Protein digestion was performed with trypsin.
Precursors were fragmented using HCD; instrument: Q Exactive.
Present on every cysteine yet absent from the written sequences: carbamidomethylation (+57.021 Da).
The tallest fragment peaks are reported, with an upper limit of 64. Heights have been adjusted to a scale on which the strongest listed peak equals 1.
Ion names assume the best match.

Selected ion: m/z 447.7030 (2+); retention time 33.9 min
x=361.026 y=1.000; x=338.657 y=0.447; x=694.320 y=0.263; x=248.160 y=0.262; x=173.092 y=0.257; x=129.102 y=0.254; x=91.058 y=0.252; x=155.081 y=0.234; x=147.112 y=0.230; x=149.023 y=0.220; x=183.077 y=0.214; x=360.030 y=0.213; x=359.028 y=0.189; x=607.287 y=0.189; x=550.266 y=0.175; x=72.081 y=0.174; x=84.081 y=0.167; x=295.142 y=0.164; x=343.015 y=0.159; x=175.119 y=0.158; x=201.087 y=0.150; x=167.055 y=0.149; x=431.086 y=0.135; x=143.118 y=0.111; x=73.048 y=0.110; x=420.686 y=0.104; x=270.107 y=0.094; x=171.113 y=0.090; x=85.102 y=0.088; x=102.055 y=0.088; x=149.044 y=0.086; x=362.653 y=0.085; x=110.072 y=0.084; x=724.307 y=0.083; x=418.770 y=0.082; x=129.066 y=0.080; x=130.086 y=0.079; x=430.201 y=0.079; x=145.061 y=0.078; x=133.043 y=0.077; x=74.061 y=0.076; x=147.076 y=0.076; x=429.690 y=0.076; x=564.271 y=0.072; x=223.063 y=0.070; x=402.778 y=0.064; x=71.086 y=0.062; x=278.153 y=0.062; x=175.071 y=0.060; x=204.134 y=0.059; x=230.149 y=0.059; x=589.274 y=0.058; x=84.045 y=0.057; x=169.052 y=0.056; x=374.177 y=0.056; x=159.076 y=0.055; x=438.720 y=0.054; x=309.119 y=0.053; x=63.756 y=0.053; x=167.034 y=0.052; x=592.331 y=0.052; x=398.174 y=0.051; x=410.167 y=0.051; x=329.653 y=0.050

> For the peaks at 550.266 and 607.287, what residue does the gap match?
Gap: 57.021 | Match: glycine (G) | Residue mass: 57.021

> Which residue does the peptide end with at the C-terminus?
Lysine (K)

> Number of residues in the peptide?
It contains 9 residues.

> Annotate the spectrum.
147.112 y1 | 278.153 y2 | 550.266 y5 | 607.287 y6 | 694.320 y7 | 201.087 b2 | 129.102 y1-H2O | 130.086 y1-NH3 | 589.274 y6-H2O | 295.142 y6-H2O++ | 338.657 y7-H2O++ | 374.177 y8-H2O++ | 183.077 b2-H2O | 270.107 b3-H2O | 102.055 a1 | 173.092 a2 | 74.061 imm T | 84.045 imm E-H2O | 84.081 imm K-NH3

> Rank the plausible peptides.
EASGTGNMK, probability 99%

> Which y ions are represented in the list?
y1, y2, y5, y6 and y7.

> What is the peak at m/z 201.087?
The signal at m/z 201.087 is annotated b2: the first 2 residues (EA), charge 1+.

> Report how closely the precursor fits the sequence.
By calculation the m/z is 447.7029, which means an error of +0.2 ppm.

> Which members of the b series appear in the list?
b2.